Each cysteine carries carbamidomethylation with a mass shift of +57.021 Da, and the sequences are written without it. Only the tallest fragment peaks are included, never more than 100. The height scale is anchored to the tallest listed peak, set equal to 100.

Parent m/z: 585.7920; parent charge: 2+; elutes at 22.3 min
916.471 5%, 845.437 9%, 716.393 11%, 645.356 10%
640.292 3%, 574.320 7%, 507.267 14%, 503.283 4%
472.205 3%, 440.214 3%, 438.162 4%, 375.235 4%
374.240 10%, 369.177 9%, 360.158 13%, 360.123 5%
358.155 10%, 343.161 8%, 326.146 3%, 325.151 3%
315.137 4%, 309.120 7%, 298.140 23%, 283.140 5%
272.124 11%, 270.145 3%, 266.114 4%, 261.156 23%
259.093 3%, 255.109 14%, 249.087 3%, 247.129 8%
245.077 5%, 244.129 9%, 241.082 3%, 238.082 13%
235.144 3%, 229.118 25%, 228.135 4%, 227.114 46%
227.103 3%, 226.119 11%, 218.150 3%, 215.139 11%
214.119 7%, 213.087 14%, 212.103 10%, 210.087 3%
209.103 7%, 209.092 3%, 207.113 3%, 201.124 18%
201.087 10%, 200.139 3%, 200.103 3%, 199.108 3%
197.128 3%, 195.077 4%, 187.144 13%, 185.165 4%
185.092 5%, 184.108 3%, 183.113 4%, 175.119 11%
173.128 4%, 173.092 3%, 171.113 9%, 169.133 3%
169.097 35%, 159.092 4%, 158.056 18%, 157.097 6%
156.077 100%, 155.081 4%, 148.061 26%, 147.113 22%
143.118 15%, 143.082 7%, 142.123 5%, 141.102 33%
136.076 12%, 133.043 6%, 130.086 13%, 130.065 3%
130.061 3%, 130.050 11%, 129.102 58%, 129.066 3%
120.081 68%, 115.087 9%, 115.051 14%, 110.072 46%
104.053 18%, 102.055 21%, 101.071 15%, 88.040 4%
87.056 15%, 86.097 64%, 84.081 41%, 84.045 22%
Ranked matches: {"[+43.0058]-NPAEAAAEINK": "likely, 80%"}
Fragment assignments: 147.11: y1; 261.16: y2; 374.24: y3; 503.28: y4; 574.32: y5; 645.36: y6; 716.39: y7; 845.44: y8; 916.47: y9; 507.27: y10++; 158.06: b1; 255.11: b2; 326.15: b3; 129.10: y1-H2O; 130.09: y1-NH3; 244.13: y2-NH3; 238.08: b2-NH3; 309.12: b3-NH3; 438.16: b4-NH3; 130.06: a1; 227.11: a2; 214.12: internal AAA; 272.12: internal AEA; 298.14: internal PAE; 343.16: internal AEAA; 369.18: internal PAEA; 440.21: internal PAEAA; 84.05: E-H2O immonium; 84.08: K-NH3 immonium; 86.10: L/I immonium; 87.06: N immonium; 102.06: E immonium

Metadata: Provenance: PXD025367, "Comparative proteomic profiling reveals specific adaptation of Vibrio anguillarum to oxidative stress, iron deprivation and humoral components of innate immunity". Sample conditions: organism: Vibrio anguillarum. Digestion of the proteins employed trypsin. Run on Q Exactive, fragmented with HCD.